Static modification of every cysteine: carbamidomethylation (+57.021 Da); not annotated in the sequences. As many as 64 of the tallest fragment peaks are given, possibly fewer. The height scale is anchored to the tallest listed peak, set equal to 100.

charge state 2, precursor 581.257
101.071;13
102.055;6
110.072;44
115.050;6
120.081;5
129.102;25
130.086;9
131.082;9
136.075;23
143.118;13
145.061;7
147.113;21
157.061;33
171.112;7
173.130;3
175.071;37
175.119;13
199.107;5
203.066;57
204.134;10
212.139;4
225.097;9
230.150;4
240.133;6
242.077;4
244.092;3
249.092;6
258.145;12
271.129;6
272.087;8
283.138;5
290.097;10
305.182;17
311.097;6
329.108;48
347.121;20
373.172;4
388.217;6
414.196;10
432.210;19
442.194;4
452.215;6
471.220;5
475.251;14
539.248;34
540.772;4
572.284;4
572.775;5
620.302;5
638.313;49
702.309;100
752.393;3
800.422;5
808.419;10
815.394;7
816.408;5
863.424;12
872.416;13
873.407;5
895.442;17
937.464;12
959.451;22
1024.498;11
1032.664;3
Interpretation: SDSGIYSM(+15.99)TGK
Confidence in the match: confident, 99%
Elemental formula: C47H76N12O20S | Calculated monoisotopic mass: 1160.5020 Da | Share of listed intensity explained: 66% | Bond coverage: 9 of 10 | Organism: Danio rerio
Peaks accounted for: {"y6+": 702.31, "b2+": 203.07, "y6-CH4SO+": 638.31, "b4-H2O+": 329.11, "a2+": 175.07, "y5+": 539.25, "y1-H2O+": 129.10, "immonium Y": 136.08, "y9+": 959.45, "y1+": 147.11, "b4+": 347.12, "y3+": 305.18, "y5-CH4SO+": 475.25, "y8+": 872.42, "int GI-CO": 143.12, "int SGI": 258.15, "y2+": 204.13, "y8-CH4SO+": 808.42, "b3+": 290.10, "y1-NH3+": 130.09, "b3-H2O+": 272.09, "y7+": 815.39, "int SG": 145.06, "int GI": 171.11, "y4-CH4SO+": 388.22, "y4+": 452.22, "int SGI-H2O": 240.13, "y9-H2O++": 471.22, "b5-H2O+": 442.19, "int DSGI": 373.17}

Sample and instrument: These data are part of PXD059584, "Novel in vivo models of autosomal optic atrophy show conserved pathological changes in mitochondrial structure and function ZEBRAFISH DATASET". The sample originates from Danio rerio. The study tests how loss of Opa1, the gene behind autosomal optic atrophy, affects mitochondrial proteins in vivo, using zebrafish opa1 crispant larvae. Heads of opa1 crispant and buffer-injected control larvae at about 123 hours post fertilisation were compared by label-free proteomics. The sample: material: larval heads. Digestion protease: trypsin. The mass spectrometer used for acquisition was Q Exactive. Fragment m/z values are singly charged equivalents where a charge could be assigned, and as recorded otherwise.